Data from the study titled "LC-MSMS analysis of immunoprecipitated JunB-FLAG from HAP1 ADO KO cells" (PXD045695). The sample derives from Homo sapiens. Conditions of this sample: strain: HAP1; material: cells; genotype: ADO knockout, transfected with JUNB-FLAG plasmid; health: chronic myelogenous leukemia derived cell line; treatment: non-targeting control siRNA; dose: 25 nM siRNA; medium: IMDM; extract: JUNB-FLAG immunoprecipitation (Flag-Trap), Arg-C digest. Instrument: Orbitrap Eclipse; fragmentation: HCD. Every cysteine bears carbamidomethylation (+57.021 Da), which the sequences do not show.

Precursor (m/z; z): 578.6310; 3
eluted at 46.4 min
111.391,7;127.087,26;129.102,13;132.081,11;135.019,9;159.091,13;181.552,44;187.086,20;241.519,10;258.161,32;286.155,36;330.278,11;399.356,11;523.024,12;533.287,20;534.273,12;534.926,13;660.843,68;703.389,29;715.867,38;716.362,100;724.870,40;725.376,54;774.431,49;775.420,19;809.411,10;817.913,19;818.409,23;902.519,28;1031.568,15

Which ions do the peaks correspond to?
533.29 is y4 | 703.39 is y6 +GL | 774.43 is y7 +A | 902.52 is y8 +K | 1031.57 is y9 +E | 660.84 is y12²⁺ +GTM | 724.87 is y13²⁺ +Q | 817.91 is y14²⁺ +W | 286.16 is b2 +VW | 715.87 is y13-H2O²⁺ | 716.36 is y13-NH3²⁺ | 809.41 is y14-NH3²⁺ | 258.16 is a2 | 159.09 is imm W | 725.38 is y13²⁺+i | 818.41 is y14²⁺+i

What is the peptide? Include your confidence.
VWQGTMEKAGLAWTR 99%

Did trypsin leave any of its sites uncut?
Count: 1. Location: after K8.

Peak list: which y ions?
y4, y6, y7, y8, y9, y12, y13 and y14.

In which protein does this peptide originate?
Inositol-trisphosphate 3-kinase B (ITPKB, P27987), residues 508 to 522.